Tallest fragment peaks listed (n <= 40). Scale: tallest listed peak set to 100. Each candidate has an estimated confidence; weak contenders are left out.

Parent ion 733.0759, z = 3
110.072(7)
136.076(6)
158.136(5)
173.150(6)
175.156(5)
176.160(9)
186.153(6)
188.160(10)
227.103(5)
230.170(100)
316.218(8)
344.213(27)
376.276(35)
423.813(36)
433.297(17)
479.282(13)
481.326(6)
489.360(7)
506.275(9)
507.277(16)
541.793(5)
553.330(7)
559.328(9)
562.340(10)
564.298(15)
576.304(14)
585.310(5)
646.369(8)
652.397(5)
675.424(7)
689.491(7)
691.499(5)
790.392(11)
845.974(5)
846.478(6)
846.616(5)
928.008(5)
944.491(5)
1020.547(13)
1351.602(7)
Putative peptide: (tmt)-NYGPEVW(diox)EDIK(tmt)K(tmt)
Confidence: 0.85
PTMs: a TMT 6/10/11-plex tag on the N-terminus, dioxidation on W7, a TMT 6/10/11-plex tag on K11 and a TMT 6/10/11-plex tag on K12
Molecular formula: C92[13C]12H160N19[15N]3O29
Calculated monoisotopic mass: 2196.2035 Da
Share of listed intensity explained: 63%
Cleavages seen: 7 of 11
Taxon: Mus musculus
Residues whose order the peaks leave open: P4-E5, V6-E8, I10-K11
Matched peaks:
110.072(7) = ?
136.076(6) = Imm-Y
158.136(5) = ?
173.150(6) = ?
175.156(5) = ?
176.160(9) = ?
186.153(6) = ?
188.160(10) = ?
227.103(5) = internal PE
230.170(100) = cleaved tag
316.218(8) = a1
344.213(27) = b1
376.276(35) = y1
423.813(36) = y3++
433.297(17) = ?
479.282(13) = a2
481.326(6) = y4++
489.360(7) = ?
506.275(9) = ?
507.277(16) = b2
541.793(5) = ?
553.330(7) = ?
559.328(9) = ?
562.340(10) = ?
564.298(15) = b3
576.304(14) = ?
585.310(5) = ?
646.369(8) = y6-NH3++
652.397(5) = ?
675.424(7) = ?
689.491(7) = ?
691.499(5) = ?
790.392(11) = b5
845.974(5) = y10++
846.478(6) = y10++ M+1
846.616(5) = y3
928.008(5) = ?
944.491(5) = ?
1020.547(13) = ?
1351.602(7) = b9

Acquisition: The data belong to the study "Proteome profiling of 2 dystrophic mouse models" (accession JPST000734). Organism: Mus musculus. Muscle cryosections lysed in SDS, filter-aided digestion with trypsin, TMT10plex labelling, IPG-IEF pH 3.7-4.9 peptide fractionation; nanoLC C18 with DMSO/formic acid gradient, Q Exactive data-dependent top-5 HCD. Conditions of this sample: strain: C57BL/6 background; material: tibialis anterior muscle; health: mixed: healthy and Duchenne muscular dystrophy models; multiplexed genotypes: wild type, mdx, mdx52 (3 mice each); fraction: IEF fraction 66. For digestion, trypsin was used. How were the spectra acquired? On Q Exactive, using HCD.